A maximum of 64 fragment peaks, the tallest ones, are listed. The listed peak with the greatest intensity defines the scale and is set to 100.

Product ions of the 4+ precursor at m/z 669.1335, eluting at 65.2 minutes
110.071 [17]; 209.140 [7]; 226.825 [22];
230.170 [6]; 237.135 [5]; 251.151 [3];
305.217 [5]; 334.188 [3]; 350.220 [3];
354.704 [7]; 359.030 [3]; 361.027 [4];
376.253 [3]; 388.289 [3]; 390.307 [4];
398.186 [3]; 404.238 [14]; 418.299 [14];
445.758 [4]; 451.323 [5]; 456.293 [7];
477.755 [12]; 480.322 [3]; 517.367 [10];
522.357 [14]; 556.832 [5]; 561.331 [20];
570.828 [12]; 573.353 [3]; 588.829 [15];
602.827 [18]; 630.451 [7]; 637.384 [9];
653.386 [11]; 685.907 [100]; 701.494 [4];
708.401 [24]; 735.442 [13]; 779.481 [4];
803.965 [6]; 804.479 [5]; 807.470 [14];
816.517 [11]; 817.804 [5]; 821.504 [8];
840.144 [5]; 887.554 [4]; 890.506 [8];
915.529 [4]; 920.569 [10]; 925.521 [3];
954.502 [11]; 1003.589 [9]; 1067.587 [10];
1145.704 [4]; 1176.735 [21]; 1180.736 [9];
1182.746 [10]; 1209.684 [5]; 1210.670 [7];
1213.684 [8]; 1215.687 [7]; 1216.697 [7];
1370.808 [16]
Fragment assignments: 685.907 y10^2+ | 708.401 b4 | 561.331 b3 | 602.827 b8^2+ | 110.071 imm(H) | 1370.808 y10 | 807.470 b5 | 735.442 y11^2+ | 954.502 b6 | 1067.587 b7 | 1003.589 b7-CH4SO | 637.384 y9^2+ | 890.506 b6-CH4SO | 456.293 y4 | 209.140 int(HV-CO) | 803.965 y12^2+ | 237.135 int(HV) | 305.217 tag ion | 915.529 int(PQGEAK(+304.21)) | 1145.704 y8 | 480.322 y6^2+ | 350.220 int(LHV) | 925.521 y14-NH3^2+ | 573.353 y8^2+ | 376.253 b1 | 334.188 int(HVP) | 251.151 int(LH) | 398.186 int(M(+15.99)LH)
ID: (+304.21)-AGQFVM(+15.99)LHVPQGEAK(+304.21)PALR, 99%
Mods: a TMTpro tag on the N-terminus, oxidation on M6 and a TMTpro tag on K15 | Calculated monoisotopic mass: 2672.5082 Da | Explained intensity: 52% | Cleavages seen: 12 of 18 | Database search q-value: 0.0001 | Protein: Phenol 2-monooxygenase (Bd2437, Q6MKF7) | Organism: Bdellovibrio bacteriovorus

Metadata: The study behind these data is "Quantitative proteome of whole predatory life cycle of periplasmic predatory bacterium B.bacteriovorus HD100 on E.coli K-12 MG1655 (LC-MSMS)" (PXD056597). Sampled organism(s): Bdellovibrio bacteriovorus HD100. Cleavage enzyme: trypsin. MS used: Orbitrap Fusion Lumos.